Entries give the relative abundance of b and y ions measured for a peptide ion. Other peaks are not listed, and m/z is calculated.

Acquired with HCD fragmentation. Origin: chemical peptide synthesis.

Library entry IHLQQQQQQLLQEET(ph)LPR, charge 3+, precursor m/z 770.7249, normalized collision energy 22
175.119 4 y1
272.172 65 y2
385.256 12 y3
438.738 7 b7++
476.710 13 y7++
492.293 7 b4
502.767 16 b8++
533.252 12 y8++
566.270 7 y4
566.797 55 b9++
589.794 7 y9++
620.352 9 b5
623.339 100 b10++
653.824 7 y10++
679.881 48 b11++
695.312 22 y5
717.853 10 y11++
743.910 27 b12++
748.410 12 b6
808.431 24 b13++
824.355 34 y6
872.952 7 b14++
876.469 16 b7
952.414 32 y7
1004.527 13 b8
1020.002 8 b16++
1065.498 50 y8
1132.586 13 b9
1178.582 15 y9
1245.670 14 b10
1306.640 7 y10
1358.754 10 b11

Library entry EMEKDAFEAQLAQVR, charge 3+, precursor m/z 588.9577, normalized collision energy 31
175.119 10 y1
237.145 2 y4++
261.090 3 b2
274.187 10 y2
293.687 3 y5++
357.716 2 y6++
402.246 22 y3
473.283 100 y4
490.705 4 b8++
518.228 1 b4
526.224 3 b9++
586.367 86 y5
590.253 1 b10++
633.255 2 b5
688.370 2 y12++
704.292 6 b6
714.426 40 y6
752.891 2 y13++
785.463 23 y7
851.360 6 b7
914.505 5 y8
980.403 8 b8
1051.440 7 b9
1179.499 6 b10

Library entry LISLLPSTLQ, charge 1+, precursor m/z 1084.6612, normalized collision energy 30
147.076 10 y1
227.175 17 b2
260.160 9 y2
314.207 44 b3
361.208 7 y3
427.292 40 b4
448.240 4 y4
540.376 11 b5
545.293 100 y5
658.377 17 y6

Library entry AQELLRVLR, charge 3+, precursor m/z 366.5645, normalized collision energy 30
175.119 18 y1
200.103 7 b2
272.190 5 y4++
288.203 4 y2
328.732 12 y5++
385.274 29 y6++
387.271 8 y3
449.795 100 y7++
513.825 43 y8++

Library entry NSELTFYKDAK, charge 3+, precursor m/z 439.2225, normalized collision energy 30
147.113 37 y1
202.082 13 b2
218.150 100 y2
231.140 2 y4++
312.671 5 y5++
331.125 4 b3
333.177 18 y3
386.205 16 y6++
436.729 52 y7++
461.272 17 y4
493.271 39 y8++
557.793 4 y9++
601.309 11 y10++
624.335 40 y5
692.325 1 b6
771.404 37 y6
872.451 33 y7
985.535 9 y8

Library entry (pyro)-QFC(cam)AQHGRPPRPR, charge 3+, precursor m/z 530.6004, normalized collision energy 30
175.119 59 y1
259.108 6 b2
272.172 11 y2
311.693 43 y5++
418.254 65 y7++
419.138 71 b3
484.711 29 b8++
486.784 100 y8++
490.175 19 b4
550.813 60 y9++
586.331 79 y10++
622.378 27 y5
659.815 9 b11++
755.293 13 b6
968.416 10 b8

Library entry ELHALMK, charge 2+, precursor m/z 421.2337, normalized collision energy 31
147.113 77 y1
243.134 6 b2
278.153 40 y2
300.170 100 y5++
356.712 22 y6++
380.193 29 b3
391.237 48 y3
451.230 34 b4
462.274 50 y4
564.314 32 b5
599.333 53 y5
695.354 7 b6
712.417 2 y6

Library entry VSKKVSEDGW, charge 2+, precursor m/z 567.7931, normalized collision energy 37
187.108 17 b2
205.097 100 y1
262.119 67 y2
315.203 10 b3
377.146 11 y3
379.724 2 b7++
437.237 4 b8++
443.298 40 b4
474.743 8 y8++
506.188 2 y4
518.259 24 y9++
542.366 29 b5
593.220 9 y5
629.398 6 b6
692.289 5 y6
758.441 11 b7
820.384 31 y7
873.468 12 b8
930.489 25 b9
948.479 29 y8
1035.510 36 y9

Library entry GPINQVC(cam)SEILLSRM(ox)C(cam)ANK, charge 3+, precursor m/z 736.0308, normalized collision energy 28
147.113 10 y1
155.081 64 b2
261.156 3 y2
268.166 29 b3
382.208 21 b4
441.700 2 y7++
510.267 7 b5
609.336 3 b6
611.326 5 y10++
719.363 12 y12++
795.360 5 y6
799.378 66 y13++
848.913 72 y14++
882.392 9 y7
912.942 35 y15++
937.950 28 b16++
969.963 100 y16++
995.476 10 y8
1026.505 26 y17++
1108.560 6 y9
1211.609 6 b11